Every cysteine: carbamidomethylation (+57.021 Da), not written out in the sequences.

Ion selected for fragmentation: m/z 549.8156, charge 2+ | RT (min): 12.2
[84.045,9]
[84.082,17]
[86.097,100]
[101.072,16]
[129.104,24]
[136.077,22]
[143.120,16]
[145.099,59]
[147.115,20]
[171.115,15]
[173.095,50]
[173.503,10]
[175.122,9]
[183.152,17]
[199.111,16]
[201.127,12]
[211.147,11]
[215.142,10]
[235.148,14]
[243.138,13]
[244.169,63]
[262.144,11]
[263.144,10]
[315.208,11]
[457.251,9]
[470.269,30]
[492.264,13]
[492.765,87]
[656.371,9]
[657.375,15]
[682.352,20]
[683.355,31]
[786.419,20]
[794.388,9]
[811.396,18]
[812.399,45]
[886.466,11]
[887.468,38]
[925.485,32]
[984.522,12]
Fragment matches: no assignments
Ranked matches: unassigned

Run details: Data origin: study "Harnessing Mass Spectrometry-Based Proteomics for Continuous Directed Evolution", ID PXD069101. The sample is from Saccharomyces cerevisiae. Conditions of this sample: method: nano C18 LC, Orbitrap Fusion DDA, label-free. Proteolysis: trypsin. Tandem mass spectra were obtained by HCD.